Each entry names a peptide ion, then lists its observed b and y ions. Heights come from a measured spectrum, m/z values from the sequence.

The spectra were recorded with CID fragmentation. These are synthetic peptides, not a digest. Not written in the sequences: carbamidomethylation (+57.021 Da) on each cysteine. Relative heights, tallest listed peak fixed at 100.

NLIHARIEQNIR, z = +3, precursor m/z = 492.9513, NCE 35
175.1190 1 y1
228.1343 15 b2
239.6423 1 b4 2+
265.6559 1 y4 2+
275.1608 1 b5 2+
288.2030 1 y2
330.1772 1 y5 2+
341.2183 16 b3
353.2114 1 b6 2+
386.7192 1 y6 2+
402.2459 1 y3
409.7534 1 b7 2+
464.7698 9 y7 2+
474.2747 7 b8 2+
478.2773 5 b4
500.2883 22 y8 2+
530.3045 4 y4
538.3040 2 b9 2+
549.3143 1 b5
568.8178 100 y9 2+
595.3254 2 b10 2+
651.8675 1 b11 2+
659.3471 1 y5
681.9019 5 y11 2+
705.4155 1 b6
772.4312 2 y6
818.4995 1 b7
928.5323 1 y7
947.5421 1 b8
1075.6007 1 b9

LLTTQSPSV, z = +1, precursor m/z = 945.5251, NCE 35
302.1711 8 y3
328.2231 3 b3
389.2031 13 y4
429.2708 2 b4
517.2617 11 y5
557.3293 22 b5
618.3093 10 y6
644.3614 100 b6
719.3570 32 y7
741.4141 11 b7
828.4462 25 b8
832.4411 2 y8

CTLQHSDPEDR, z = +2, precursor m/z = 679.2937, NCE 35
262.0856 4 b2
290.1459 12 y2
320.6472 1 b5 2+
375.1697 5 b3
419.1885 1 y3
428.1832 2 y7 2+
470.2031 1 b8 2+
503.2282 7 b4
516.2413 100 y4
534.7244 1 b9 2+
548.7545 5 y9 2+
592.2379 1 b10 2+
599.2784 3 y10 2+
631.2682 9 y5
640.2872 12 b5
718.3002 15 y6
727.3192 5 b6
842.3461 69 b7
855.3591 26 y7
939.3989 1 b8
983.4177 7 y8
1068.4415 8 b9
1096.5018 2 y9
1183.4684 7 b10

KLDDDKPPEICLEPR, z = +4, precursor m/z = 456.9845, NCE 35
136.5895 1 y2 2+
175.1190 2 y1
179.1103 1 b3 2+
201.1108 2 y3 2+
239.1255 1 b6 3+
242.1863 1 b2
257.6528 7 y4 2+
271.4765 2 b7 3+
272.1717 37 y2
294.1372 1 b5 2+
337.6682 24 y5 2+
346.8416 1 b9 3+
357.2133 4 b3
358.1847 5 b6 2+
384.5363 15 b10 3+
394.2102 15 y6 2+
401.2143 35 y3
406.7111 2 b7 2+
413.5569 3 y10 3+
451.8992 1 y11 3+
455.2375 1 b8 2+
458.7315 1 y7 2+
472.2402 3 b4
475.5745 17 b12 3+
490.2415 1 y12 3+
507.2579 1 y8 2+
514.2984 74 y4
518.5887 39 b13 3+
519.7587 50 b9 2+
528.5839 1 y13 3+
555.7842 6 y9 2+
566.2786 1 y14 3+
576.3008 100 b10 2+
587.2672 2 b5
619.8317 2 y10 2+
656.3161 78 b11 2+
674.3290 19 y5
677.3452 1 y11 2+
712.8582 28 b12 2+
715.3621 1 b6
777.3795 2 b13 2+
787.4131 1 y6
792.3721 1 y13 2+
812.4149 1 b7
909.4677 1 b8
1151.5942 1 b10

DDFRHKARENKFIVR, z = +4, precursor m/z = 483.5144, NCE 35
175.1190 14 y1
194.1394 1 y3 2+
224.4347 1 b5 3+
231.0612 5 b2
259.4974 1 y6 3+
267.1330 1 b6 3+
267.6190 28 b4 2+
267.6736 28 y4 2+
274.1874 45 y2
331.7210 3 y5 2+
336.1484 5 b5 2+
342.8458 7 b8 3+
354.5453 3 y8 3+
378.1296 4 b3
378.2244 4 y9 3+
385.8600 4 b9 3+
387.2714 100 y3
388.7425 39 y6 2+
400.1959 17 b6 2+
420.9227 19 y10 3+
423.8743 18 b10 3+
453.2638 8 y7 2+
466.5726 95 b11 3+
466.6090 95 y11 3+
515.5954 61 b12 3+
518.6427 11 y12 3+
531.3143 8 y8 2+
534.2307 75 b4
534.3398 75 y4
553.2901 16 b13 3+
566.8329 55 y9 2+
567.6655 75 y13 3+
578.2863 23 b9 2+
586.3129 7 b14 3+
606.0078 7 y14 3+
630.8804 15 y10 2+
635.3078 11 b10 2+
662.4348 3 y5
671.2896 12 b5
699.3553 67 b11 2+
699.4099 67 y11 2+
772.8895 3 b12 2+
776.4777 2 y6
777.4604 1 y12 2+
799.3846 1 b6
829.4315 2 b13 2+
870.4217 1 b7
905.5203 1 y7
908.5081 1 y14 2+

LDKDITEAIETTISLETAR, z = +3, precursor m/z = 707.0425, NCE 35
229.1183 1 b2
246.1561 4 y2
293.1658 1 b5 2+
295.1689 1 y5 2+
338.6848 1 y6 2+
347.2037 16 y3
357.2133 1 b3
395.2269 2 y7 2+
408.2109 1 b7 2+
443.7295 4 b8 2+
445.7507 2 y8 2+
472.2402 1 b4
476.2463 43 y4
496.2746 3 y9 2+
500.2715 6 b9 2+
560.7958 3 y10 2+
564.7928 8 b10 2+
585.3243 8 b5
589.3304 35 y5
615.3167 9 b11 2+
617.3379 3 y11 2+
665.8405 32 b12 2+
676.3624 100 y6
686.3719 13 b6
717.3777 1 y13 2+
722.3825 13 b13 2+
765.8985 40 b14 2+
767.9016 2 y14 2+
789.4465 42 y7
815.4146 6 b7
822.4406 22 b15 2+
824.4436 1 y15 2+
881.9571 17 y16 2+
886.4517 23 b8
886.9619 23 b16 2+
890.4942 12 y8
937.4857 18 b17 2+
946.0046 2 y17 2+
973.0042 3 b18 2+
991.5419 10 y9
999.5357 11 b9
1003.5181 1 y18 2+
1120.5845 6 y10
1128.5782 5 b10
1229.6260 2 b11
1233.6685 1 y11
1304.7056 1 y12
1330.6737 3 b12
1443.7577 1 b13
1530.7898 1 b14
1762.9069 1 y16

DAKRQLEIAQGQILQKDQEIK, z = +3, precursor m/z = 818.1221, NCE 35
236.1373 1 b4 2+
259.1526 1 y4 2+
260.1969 8 y2
300.1666 1 b5 2+
315.1663 1 b3
380.7136 1 y6 2+
389.2395 3 y3
421.2299 4 b7 2+
444.7429 1 y7 2+
471.2674 2 b4
477.7720 3 b8 2+
501.2849 11 y8 2+
513.2905 5 b9 2+
517.2980 15 y4
557.8270 5 y9 2+
577.3198 11 b10 2+
599.3260 3 b5
605.8306 4 b11 2+
621.8563 3 y10 2+
632.3250 16 y5
650.3670 9 y11 2+
669.8599 23 b12 2+
712.4100 17 b6
714.3963 7 y12 2+
726.4019 33 b13 2+
749.9149 11 y13 2+
760.4199 27 y6
782.9439 9 b14 2+
806.4568 12 y14 2+
841.4526 17 b7
846.9732 16 b15 2+
888.4785 17 y7
911.0207 22 b16 2+
927.5202 3 y16 2+
954.5367 18 b8
968.5342 57 b17 2+
991.5495 5 y17 2+
1001.5626 48 y8
1025.5739 17 b9
1032.5635 15 b18 2+
1069.6000 3 y18 2+
1097.0847 100 b19 2+
1114.6466 17 y9
1133.6475 1 y19 2+
1153.6268 57 b20 2+
1153.6324 57 b10
1169.1660 1 y20 2+
1210.6538 6 b11
1242.7052 3 y10
1299.7267 11 y11
1338.7124 5 b12
1427.7853 1 y12
1451.7965 4 b13
1498.8224 2 y13
1564.8806 3 b14
1611.9065 1 y14
1692.9391 1 b15
1740.9491 1 y15

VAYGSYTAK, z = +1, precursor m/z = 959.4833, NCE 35
319.1976 14 y3
334.1761 6 b3
391.1976 9 b4
478.2296 6 b5
482.2609 23 y4
569.2930 18 y5
626.3144 45 y6
641.2930 8 b6
742.3406 11 b7
789.3777 100 y7
813.3777 20 b8
860.4149 10 y8

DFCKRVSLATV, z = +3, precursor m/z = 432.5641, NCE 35
219.1339 6 y2
263.1026 12 b2
276.1178 1 b4 2+
290.1711 1 y3
354.1683 2 b5 2+
373.2320 2 y7 2+
403.7025 7 b6 2+
447.2185 1 b7 2+
490.2871 2 y5
503.7606 4 b8 2+
517.2948 2 y9 2+
539.2791 20 b9 2+
589.3555 2 y6
589.8030 100 b10 2+
590.8290 16 y10 2+
707.3293 1 b5
745.4567 1 y7
873.5516 1 y8

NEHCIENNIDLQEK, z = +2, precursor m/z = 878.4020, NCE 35
276.1554 2 y2
381.1517 4 b3
404.2140 4 y3
430.2296 1 y7 2+
487.2511 1 y8 2+
506.2011 1 b8 2+
517.2980 18 y4
541.1824 7 b4
608.3144 1 y10 2+
620.2566 1 b10 2+
632.3250 16 y5
654.2664 10 b5
676.7986 1 b11 2+
688.3297 2 y11 2+
740.8279 2 b12 2+
745.4091 4 y6
756.8592 100 y12 2+
783.3090 11 b6
805.3492 5 b13 2+
821.3805 3 y13 2+
859.4520 7 y7
897.3519 3 b7
973.4949 15 y8
1011.3949 4 b8
1102.5375 22 y9
1124.4789 12 b9
1215.6216 19 y10
1239.5059 17 b10
1352.5900 9 b11
1375.6522 21 y11
1480.6486 6 b12
1512.7111 2 y12
1609.6912 2 b13

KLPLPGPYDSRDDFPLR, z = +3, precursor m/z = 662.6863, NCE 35
193.1315 1 y3 2+
242.1863 2 b2
288.2030 1 y2
324.1792 1 y5 2+
339.2391 1 b3
352.2287 1 b7 2+
385.2558 1 y3
452.3231 1 b4
491.2738 1 b9 2+
503.2592 18 y8 2+
532.3242 8 y4
549.3759 1 b5
606.3973 1 b6
642.3044 2 y10 2+
647.3511 3 y5
670.3539 1 b12 2+
690.8307 1 y11 2+
703.4501 1 b7
719.3415 2 y12 2+
727.8674 5 b13 2+
762.3781 1 y6
767.8679 40 y13 2+
801.4016 1 b14 2+
824.4099 3 y14 2+
849.9279 1 b15 2+
866.5134 1 b8
872.9363 100 y15 2+
906.4700 2 b16 2+
918.4792 1 y7
929.4783 13 y16 2+
981.5404 8 b9
1005.5112 1 y8
1068.5724 1 b10
1120.5382 1 y9
1283.6014 1 y10
1380.6543 1 y11
1437.6757 1 y12
1534.7285 1 y13
1601.7958 1 b14

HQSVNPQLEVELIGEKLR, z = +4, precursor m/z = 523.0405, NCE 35
175.1190 1 y1
182.4517 1 y4 3+
201.4589 2 y5 3+
226.6162 25 b4 2+
239.1535 1 y6 3+
266.1248 4 b2
273.1739 1 y4 2+
276.8482 1 y7 3+
283.6377 6 b5 2+
288.2030 1 y2
301.6847 1 y5 2+
332.1641 7 b6 2+
352.8853 3 y9 3+
353.1568 3 b3
358.2267 2 y6 2+
396.1934 26 b7 2+
414.7687 3 y7 2+
416.2980 1 y3
452.2252 12 b4
452.7354 42 b8 2+
476.2803 2 y12 3+
479.2900 7 y8 2+
517.2567 1 b9 2+
545.3406 1 y4
566.2681 100 b5
593.3455 52 y10 2+
601.3196 1 b16 3+
602.3621 4 y5
608.6790 1 y16 3+
631.3122 4 b11 2+
639.0143 1 b17 3+
649.8876 72 y11 2+
663.3209 2 b6
715.4461 4 y6
762.4432 49 y13 2+
791.3795 8 b7
819.4647 14 y14 2+
828.5302 1 y7
837.4283 1 b15 2+
901.4758 1 b16 2+
904.4636 1 b8
912.5149 1 y16 2+
957.5728 1 y8
958.0178 1 b17 2+
976.5442 1 y17 2+
1033.5061 1 b9
1056.6411 1 y9
1185.6837 1 y10

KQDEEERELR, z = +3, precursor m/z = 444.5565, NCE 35
129.0840 4 b2 2+
175.1190 5 y1
209.1264 1 y3 2+
251.1188 1 b4 2+
257.1608 1 b2
287.1770 8 y4 2+
288.2030 6 y2
315.6401 1 b5 2+
351.6983 96 y5 2+
372.1878 5 b3
380.1614 1 b6 2+
416.2196 14 y6 2+
417.2456 3 y3
458.2120 1 b7 2+
480.7409 28 y7 2+
501.2303 2 b4
522.7333 4 b8 2+
538.2543 23 y8 2+
573.3467 1 y4
579.2753 2 b9 2+
602.2836 100 y9 2+
630.2729 12 b5
702.3893 1 y5
759.3156 1 b6
831.4319 1 y6